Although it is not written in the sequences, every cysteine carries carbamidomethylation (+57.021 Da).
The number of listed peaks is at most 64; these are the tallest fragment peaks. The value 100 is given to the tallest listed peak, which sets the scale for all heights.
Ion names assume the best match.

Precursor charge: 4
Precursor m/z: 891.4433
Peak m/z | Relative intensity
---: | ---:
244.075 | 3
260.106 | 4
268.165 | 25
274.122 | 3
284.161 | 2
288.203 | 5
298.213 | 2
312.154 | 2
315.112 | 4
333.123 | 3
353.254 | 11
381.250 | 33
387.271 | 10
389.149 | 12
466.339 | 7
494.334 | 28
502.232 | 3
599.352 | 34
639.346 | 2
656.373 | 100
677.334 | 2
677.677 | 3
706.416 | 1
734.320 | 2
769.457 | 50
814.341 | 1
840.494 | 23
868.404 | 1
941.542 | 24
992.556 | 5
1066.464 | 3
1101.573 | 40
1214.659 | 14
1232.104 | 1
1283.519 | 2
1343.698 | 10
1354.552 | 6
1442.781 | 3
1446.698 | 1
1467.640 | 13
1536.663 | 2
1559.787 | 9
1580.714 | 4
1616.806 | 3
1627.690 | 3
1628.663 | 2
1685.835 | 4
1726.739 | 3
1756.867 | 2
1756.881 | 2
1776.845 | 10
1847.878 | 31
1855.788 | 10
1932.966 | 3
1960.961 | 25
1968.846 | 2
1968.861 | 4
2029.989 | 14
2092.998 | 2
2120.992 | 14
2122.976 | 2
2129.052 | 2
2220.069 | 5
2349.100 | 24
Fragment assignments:
288.20  y2+ +LR
387.27  y3+ +V
599.35  y5+ +PD
656.37  y6+ +G
769.46  y7+ +L
840.49  y8+ +A
941.54  y9+ +T
1101.57  y10+ +C
1214.66  y11+ +I
1343.70  y12+ +E
268.17  b3+ +PVA
381.25  b4+ +I
494.33  b5+ +L
706.42  b7+ +PD
1446.70  b13+
1559.79  b14+ +I
1616.81  b15+ +G
1776.85  b16+ +C
1847.88  b17+ +A
1960.96  b18+ +L
2120.99  b19+ +C
2220.07  b20+ +V
2349.10  b21+ +E
639.35  y6-NH3+
353.25  a4+
466.34  a5+
1932.97  a18+
2093.00  a19+
260.11  CV internal
274.12  CI internal
298.21  AIL internal
312.15  PDV internal
315.11  CTA-H2O internal
333.12  CTA internal
389.15  CVE internal
502.23  LCVE internal
Putative peptide: PVAILPDVSEQHCIGCALCVEICTALGPDVLR
Estimated probability: 99%
Modified residues: only the fixed ones | Elemental formula: C152H252N42O48S4 | Calculated monoisotopic mass: 3561.7452 Da | Intensity explained: 85% | Bonds covered: 21 of 31 | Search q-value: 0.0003 | Organism: Nitrososphaera viennensis | Observed mass: 3561.744 Da | Stretches of unproven order: P1-A3, P6-D7, V8-C13, P28-D29, L31-R32

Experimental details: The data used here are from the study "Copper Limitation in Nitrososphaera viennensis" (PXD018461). The sample was obtained from Nitrososphaera viennensis EN76. Conditions of this sample: strain: EN76; material: cells; treatment: copper limitation (TETA chelator); time: 13 days; extract: TRIzol protein extract. Proteolysis was carried out with trypsin. The instrument was Q Exactive Plus. Fragment peaks have been charge-reduced to 1+ wherever their charge could be determined.